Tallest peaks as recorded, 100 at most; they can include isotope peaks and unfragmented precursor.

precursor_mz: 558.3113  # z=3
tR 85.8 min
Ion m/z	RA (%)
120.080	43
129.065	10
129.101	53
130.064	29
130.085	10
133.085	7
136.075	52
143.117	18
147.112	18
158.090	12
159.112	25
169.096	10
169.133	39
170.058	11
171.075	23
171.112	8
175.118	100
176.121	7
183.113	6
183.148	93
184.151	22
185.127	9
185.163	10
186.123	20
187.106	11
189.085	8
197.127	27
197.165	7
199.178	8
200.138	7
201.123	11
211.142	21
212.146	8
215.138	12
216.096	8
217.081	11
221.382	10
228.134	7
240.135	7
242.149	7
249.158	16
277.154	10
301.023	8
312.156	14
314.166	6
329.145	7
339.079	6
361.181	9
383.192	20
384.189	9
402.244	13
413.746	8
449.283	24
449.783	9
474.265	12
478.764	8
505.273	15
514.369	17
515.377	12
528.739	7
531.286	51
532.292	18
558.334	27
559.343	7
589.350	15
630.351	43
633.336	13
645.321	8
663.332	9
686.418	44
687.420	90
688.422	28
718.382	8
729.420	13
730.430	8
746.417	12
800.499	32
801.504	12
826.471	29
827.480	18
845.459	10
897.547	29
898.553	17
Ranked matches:
  LYGSIELAPVVGLADR, 0.99
Mods: none
Calculated mass: 1671.9196 Da
Mass error: -4.5 ppm
Intensity explained: 27%
Cleavages seen: 9 of 15
Protein match: ATP phosphoribosyltransferase (hisG, A0A0K2G8S0)
Taxon: Nitrospira moscoviensis
Measured neutral mass: 1671.912 Da
Fragment ions: 175.118: y1, 136.075: imm. Y, 531.286: y5, 630.351: y6, 826.471: y8, 827.480: y8 M+1, 532.292: y5 M+1, 249.158: a2, 729.420: y7, 474.265: y4, 158.090: y1-NH3, 277.154: b2, 361.181: y3, 663.332: b6, 645.321: b6-H2O, 730.430: y7 M+1, 176.121: y1 M+1, 242.149: internal-GLA

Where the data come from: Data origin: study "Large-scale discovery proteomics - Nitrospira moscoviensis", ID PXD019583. Material from Nitrospira moscoviensis was analysed. Sample details: run type: fraction series; strain: M-1; genome: NZ_CP011801.1; material: cells; medium: NOB mineral salts medium with nitrite; setting: membrane bioreactor, steady state; extract: soluble protein fraction, high pH reversed-phase fractionated; fraction: high pH fraction 6. The sample was digested using trypsin. The peptides were measured on Q Exactive.